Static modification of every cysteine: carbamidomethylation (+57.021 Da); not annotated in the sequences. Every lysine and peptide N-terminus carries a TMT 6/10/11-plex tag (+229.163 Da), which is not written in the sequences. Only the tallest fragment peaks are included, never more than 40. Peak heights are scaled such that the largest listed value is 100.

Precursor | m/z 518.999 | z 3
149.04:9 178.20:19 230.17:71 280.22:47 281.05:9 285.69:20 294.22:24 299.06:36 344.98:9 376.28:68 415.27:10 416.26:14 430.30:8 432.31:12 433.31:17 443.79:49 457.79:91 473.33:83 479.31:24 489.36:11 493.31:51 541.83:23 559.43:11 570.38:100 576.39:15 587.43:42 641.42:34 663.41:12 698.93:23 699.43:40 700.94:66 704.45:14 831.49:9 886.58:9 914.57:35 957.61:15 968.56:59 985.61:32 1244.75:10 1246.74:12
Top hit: KPTEAPPK
Match confidence: high, 99%
Modified residues: only the fixed ones; Calculated monoisotopic mass: 1553.9750 Da; Explained intensity: 62%; Protein match: H-2 class II histocompatibility antigen gamma chain (Cd74, P04441); Location: 184-191; Organism: Mus musculus; Precursor neutral mass: 1553.975 Da
Matched peaks:
mz,ion
230.17,cleaved tag
285.69,y3²⁺
294.22,b1²⁺
376.28,y1
457.79,b4²⁺
473.33,y2
493.31,b5²⁺
541.83,b6²⁺
559.43,a1
570.38,y3
587.43,b1
641.42,y4
886.58,a4
914.57,b4
957.61,a5
968.56,y7
985.61,b5

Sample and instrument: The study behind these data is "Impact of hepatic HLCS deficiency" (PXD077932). In terms of species, the sample is from Mus musculus. Sample details: run type: fraction series; material: liver; genotype: Hlcs floxed; time: 24 h fasted; tmt mix: eGFP-injected control and iCre-injected Hlcs liver knockout; fraction: 9. Enzyme used for proteolysis: trypsin. How were the spectra acquired? On Orbitrap Fusion Lumos, using HCD.